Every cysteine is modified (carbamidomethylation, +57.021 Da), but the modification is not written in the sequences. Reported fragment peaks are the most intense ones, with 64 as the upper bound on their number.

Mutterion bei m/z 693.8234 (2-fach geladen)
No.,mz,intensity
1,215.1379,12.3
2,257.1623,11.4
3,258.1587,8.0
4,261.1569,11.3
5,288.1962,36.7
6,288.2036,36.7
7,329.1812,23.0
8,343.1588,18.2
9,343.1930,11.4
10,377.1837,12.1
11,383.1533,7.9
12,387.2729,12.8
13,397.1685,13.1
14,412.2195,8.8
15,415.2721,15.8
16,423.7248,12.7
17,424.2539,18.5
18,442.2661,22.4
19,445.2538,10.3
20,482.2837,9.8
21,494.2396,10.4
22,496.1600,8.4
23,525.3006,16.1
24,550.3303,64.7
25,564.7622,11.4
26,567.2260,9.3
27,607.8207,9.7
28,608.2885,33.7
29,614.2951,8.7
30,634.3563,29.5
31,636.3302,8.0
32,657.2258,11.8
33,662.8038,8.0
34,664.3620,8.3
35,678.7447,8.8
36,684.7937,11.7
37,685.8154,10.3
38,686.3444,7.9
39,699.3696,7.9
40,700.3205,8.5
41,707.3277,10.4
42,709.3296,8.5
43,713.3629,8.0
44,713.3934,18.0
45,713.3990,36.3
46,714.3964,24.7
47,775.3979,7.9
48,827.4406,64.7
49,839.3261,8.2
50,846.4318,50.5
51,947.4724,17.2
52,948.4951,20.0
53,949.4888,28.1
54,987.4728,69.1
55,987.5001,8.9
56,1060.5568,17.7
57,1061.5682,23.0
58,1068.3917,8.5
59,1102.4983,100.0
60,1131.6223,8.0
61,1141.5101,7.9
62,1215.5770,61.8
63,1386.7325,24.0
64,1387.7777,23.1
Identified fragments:
288.2036	y2
387.2729	y3
550.3303	y4
713.3990	y5
827.4406	y6
987.4728	y7
494.2396	y7^2
1102.4983	y8
1215.5770	y9
608.2885	y9^2
383.1533	b4-17
657.2258	b6-17
257.1623	a3
343.1588	int(NLD)
714.3964	y5 13C
Possible sequences:
#1 GNLDCNYYVLR, almost certain, 99%
Monoisotopic mass: 1385.6398 Da | Explained intensity: 45% | Protein match: Peptidase family M1 (SAMN05444388_110119, A0A1M5SSK7) | Position in protein: 249-259 | Species: Flavobacterium johnsoniae | Precursor neutral mass: 1385.632 Da | Order not fixed by the main ion series: G1-N2, L10-R11

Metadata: Species sampled: Flavobacterium johnsoniae. Sample conditions: medium: CYE medium. The peptides come from proteins digested with trypsin. The data come from timsTOF Pro.